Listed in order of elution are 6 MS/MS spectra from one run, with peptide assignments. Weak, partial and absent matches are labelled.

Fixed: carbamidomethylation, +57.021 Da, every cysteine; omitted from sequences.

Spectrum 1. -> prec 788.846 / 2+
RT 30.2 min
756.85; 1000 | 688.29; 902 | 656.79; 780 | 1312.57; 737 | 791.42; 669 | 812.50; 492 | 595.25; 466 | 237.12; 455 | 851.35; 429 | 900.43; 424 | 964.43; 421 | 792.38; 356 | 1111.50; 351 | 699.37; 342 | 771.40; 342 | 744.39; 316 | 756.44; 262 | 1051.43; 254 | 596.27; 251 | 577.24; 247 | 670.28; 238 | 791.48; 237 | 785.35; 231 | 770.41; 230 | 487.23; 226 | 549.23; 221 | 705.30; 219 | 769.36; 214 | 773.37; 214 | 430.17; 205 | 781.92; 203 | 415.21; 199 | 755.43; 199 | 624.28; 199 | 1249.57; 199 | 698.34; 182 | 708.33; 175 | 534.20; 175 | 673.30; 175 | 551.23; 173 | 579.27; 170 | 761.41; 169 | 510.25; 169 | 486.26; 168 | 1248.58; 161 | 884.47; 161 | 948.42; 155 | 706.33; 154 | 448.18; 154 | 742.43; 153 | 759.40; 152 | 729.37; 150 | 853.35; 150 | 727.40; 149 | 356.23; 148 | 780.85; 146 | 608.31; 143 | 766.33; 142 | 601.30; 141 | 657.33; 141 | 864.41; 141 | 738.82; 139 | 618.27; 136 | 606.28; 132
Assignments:
- 237.12: a2
- 448.18: b5-H2O
- 487.23: y4-CH4SO
- 534.20: y4-NH3
- 551.23: y4
- 595.25: b6-H2O
- 656.79: y11²⁺
- 670.28: y5-H2O
- 688.29: y5
- 708.33: b7-H2O
- 756.85: precursor-CH4SO²⁺
- 851.35: y6
- 900.43: y7-CH4SO
- 964.43: y7
- 1111.50: y8
- 1248.58: y11-CH4SO
- 1312.57: y11
Candidate sequences:
- TYGGSFLYHM(+15.99)NDR: secure
PTMs: oxidation on M10; Calculated mass: 1575.6776 Da; Residues the ladder does not order: T1-Y2, G3-S5, M10-R13

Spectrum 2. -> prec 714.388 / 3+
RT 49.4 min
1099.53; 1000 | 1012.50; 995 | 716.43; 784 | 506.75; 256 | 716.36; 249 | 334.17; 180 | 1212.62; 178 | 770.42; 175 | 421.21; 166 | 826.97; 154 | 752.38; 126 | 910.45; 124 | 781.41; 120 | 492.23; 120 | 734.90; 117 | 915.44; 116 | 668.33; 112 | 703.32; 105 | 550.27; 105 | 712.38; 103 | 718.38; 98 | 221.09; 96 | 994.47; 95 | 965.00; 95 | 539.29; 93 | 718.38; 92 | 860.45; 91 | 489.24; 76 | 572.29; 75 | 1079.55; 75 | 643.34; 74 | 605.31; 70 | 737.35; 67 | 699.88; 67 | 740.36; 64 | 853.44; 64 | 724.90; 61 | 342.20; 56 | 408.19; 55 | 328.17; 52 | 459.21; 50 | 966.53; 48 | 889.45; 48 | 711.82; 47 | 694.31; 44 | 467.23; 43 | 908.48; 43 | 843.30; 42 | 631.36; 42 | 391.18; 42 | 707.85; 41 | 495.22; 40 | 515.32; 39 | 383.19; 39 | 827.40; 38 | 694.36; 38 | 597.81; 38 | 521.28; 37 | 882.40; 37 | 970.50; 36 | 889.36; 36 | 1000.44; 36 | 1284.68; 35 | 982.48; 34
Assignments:
- 342.20: b3
- 489.24: b4
- 734.90: y13²⁺
- 770.42: y14²⁺
- 826.97: y15²⁺
- 965.00: y17²⁺
- 1284.68: y11
Candidate sequences:
- LVEM(+15.99)IAALPDSERETLLPK: probable
PTMs: oxidation on M4; Calculated mass: 2140.1450 Da; Residues the ladder does not order: L1-V2, A7-L8, P9-K19

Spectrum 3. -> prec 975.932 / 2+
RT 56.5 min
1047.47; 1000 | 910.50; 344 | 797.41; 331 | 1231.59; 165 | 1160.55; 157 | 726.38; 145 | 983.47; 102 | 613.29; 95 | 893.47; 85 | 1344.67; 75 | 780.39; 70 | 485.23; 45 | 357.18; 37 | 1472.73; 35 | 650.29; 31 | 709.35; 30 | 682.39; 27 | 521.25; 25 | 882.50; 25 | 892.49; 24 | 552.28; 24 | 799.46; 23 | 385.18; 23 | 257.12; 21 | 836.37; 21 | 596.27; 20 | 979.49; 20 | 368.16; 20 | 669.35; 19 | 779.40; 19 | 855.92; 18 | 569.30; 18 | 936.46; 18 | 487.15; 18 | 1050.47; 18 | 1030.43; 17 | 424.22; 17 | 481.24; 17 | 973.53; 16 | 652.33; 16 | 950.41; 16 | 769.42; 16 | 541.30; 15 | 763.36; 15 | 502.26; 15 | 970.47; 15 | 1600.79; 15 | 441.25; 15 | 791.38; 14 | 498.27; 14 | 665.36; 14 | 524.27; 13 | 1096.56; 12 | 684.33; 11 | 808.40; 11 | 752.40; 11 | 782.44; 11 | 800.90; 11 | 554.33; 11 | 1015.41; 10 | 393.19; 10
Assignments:
- 487.15: y4
- 791.38: b7-NH3
- 808.40: b7
- 936.46: b8
- 1015.41: y9
Candidate sequences:
- YFANQALQSIDNVM(+15.99)M(+15.99)SS: uncertain

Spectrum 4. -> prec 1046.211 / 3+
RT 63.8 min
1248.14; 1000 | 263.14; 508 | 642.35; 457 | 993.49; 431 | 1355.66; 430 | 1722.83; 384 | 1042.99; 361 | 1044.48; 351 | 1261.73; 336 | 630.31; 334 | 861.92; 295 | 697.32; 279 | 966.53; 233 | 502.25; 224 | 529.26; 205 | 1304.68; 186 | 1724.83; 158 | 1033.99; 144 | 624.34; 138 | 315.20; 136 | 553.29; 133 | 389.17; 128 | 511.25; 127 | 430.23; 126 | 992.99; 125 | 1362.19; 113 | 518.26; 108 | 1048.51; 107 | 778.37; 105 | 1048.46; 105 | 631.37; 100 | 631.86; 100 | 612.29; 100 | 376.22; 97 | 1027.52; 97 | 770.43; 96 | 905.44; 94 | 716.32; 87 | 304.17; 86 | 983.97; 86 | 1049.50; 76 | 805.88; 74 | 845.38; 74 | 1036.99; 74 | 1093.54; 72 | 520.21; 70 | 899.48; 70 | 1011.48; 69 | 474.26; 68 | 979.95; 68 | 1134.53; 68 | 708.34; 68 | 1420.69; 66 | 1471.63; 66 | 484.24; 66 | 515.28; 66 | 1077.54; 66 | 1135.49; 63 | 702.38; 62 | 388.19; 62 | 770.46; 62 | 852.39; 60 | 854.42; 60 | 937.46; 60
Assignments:
- 511.25: b6-H2O
- 529.26: b6
- 624.34: b7-H2O
- 631.37: y13²⁺
- 642.35: b7
- 1077.54: y21²⁺
- 1248.14: y24²⁺
- 1261.73: y13
- 1304.68: y25²⁺
- 1362.19: y26²⁺
Candidate sequences:
- IAASADIPMLVCGDFNTVPASAPHTLLAVGK: uncertain

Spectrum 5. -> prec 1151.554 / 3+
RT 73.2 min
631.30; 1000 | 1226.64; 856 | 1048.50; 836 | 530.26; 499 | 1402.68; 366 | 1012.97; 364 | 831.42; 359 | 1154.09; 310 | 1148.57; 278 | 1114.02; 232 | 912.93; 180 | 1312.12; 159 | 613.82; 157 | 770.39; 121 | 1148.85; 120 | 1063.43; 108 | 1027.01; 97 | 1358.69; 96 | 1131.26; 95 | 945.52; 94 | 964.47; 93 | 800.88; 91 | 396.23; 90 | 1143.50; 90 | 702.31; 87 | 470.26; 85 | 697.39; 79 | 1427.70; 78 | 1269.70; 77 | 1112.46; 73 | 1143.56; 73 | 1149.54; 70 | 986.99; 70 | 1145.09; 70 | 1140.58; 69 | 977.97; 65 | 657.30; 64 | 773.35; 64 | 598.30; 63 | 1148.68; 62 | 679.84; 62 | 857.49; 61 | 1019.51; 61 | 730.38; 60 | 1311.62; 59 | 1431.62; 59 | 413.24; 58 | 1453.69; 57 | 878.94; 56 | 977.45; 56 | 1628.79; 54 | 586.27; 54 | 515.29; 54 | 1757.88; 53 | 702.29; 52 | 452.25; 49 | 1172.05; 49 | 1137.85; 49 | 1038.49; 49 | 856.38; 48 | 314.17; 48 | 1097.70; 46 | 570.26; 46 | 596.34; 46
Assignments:
- 314.17: int. LEA
- 396.23: int. PQAV
- 452.25: b4-H2O
- 470.26: b4
- 530.26: y4
- 596.34: int. PQAVTV
- 613.82: y11²⁺
- 631.30: y5
- 730.38: y6
- 831.42: y7
- 964.47: b9-NH3
- 1172.05: y21²⁺
- 1226.64: y11
- 1628.79: y15
Candidate sequences:
- LINEPVEGEENVMEQLEAAMPQAVTVTPEER: probable
PTMs: none; Calculated mass: 3451.6487 Da; Residues the ladder does not order: L1-E4, P5-E10, N11-L16, E17-M20, P21-V24, P28-R31

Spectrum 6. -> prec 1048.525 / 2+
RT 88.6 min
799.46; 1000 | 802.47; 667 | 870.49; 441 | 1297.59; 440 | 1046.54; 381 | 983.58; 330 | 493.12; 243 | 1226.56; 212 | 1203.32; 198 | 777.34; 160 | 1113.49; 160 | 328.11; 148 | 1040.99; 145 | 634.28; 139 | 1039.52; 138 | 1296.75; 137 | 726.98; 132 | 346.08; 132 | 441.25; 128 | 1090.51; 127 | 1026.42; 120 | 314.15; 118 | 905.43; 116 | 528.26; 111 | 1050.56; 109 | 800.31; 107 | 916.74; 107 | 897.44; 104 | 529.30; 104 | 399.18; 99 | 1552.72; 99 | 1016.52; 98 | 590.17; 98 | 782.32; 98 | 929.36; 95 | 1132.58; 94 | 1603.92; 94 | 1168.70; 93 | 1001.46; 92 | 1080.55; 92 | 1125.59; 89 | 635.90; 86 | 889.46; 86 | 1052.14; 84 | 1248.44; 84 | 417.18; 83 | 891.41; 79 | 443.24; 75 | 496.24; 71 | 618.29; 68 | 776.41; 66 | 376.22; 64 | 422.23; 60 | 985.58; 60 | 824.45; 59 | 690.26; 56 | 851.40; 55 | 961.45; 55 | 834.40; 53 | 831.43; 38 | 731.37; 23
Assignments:
- 346.08: b3
- 443.24: y4-NH3
- 493.12: b4
- 590.17: b5
- 782.32: b7-H2O
- 799.46: y7
- 800.31: b7
- 802.47: y15²⁺
- 870.49: y8
- 929.36: b8
- 983.58: y9
- 1016.52: precursor-CH4SO²⁺
- 1039.52: precursor-H2O²⁺
- 1113.49: b10
- 1226.56: b11
- 1296.75: y12
- 1297.59: b12
- 1603.92: y15
Candidate sequences:
- DDDM(+15.99)PPIEAILAPLEAELK: probable
PTMs: oxidation on M4; Calculated mass: 2095.0395 Da; Residues the ladder does not order: P6-I7, A9-I10, P13-K19

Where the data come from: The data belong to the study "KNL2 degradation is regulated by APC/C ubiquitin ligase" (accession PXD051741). The sample under study is from Arabidopsis thaliana. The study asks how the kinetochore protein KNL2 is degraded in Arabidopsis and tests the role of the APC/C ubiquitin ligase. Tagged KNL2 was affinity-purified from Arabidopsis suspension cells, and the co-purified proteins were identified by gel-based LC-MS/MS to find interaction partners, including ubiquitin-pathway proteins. Sample details: extract: IgG bead affinity purification, in-gel tryptic digest. Proteolytic enzyme: trypsin. The instrument used was maXis.